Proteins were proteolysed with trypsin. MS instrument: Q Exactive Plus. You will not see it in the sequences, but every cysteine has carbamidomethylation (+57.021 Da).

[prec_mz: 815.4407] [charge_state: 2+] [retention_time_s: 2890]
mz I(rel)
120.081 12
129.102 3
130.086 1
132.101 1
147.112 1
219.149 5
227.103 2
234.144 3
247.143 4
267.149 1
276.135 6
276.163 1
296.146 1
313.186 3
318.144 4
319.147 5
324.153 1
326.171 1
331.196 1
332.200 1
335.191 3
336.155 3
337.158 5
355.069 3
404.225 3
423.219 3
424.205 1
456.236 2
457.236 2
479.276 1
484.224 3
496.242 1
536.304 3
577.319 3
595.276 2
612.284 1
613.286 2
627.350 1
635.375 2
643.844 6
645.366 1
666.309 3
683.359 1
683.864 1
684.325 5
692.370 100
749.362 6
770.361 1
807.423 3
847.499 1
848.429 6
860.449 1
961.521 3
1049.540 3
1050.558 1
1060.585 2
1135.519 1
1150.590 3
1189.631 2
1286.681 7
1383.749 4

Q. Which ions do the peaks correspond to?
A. 147.112 (y1 +K), 234.144 (y2 +S), 335.191 (y3 +T), 577.319 (y5 +LE), 749.362 (y7 +GD), 848.429 (y8 +V), 961.521 (y9 +L), 1060.585 (y10 +V), 1189.631 (y11 +E), 1286.681 (y12 +P), 643.844 (y12(2+)), 692.370 (y13(2+) +P), 247.143 (b2 +FV), 129.102 (y1-H2O), 130.086 (y1-NH3), 683.359 (y13-H2O(2+)), 683.864 (y13-NH3(2+)), 219.149 (a2), 227.103 (internal PE), 324.153 (internal PPE), 326.171 (internal PEV), 423.219 (internal VPPE), 536.304 (internal PPEVL), 635.375 (internal PPEVLV), 120.081 (imm F)

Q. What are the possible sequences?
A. FVPPEVLVGDLETSK (confidence 0.99)

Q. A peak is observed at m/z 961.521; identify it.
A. At m/z 961.521: y9, corresponding to the last 9 residues (LVGDLETSK), charge 1+.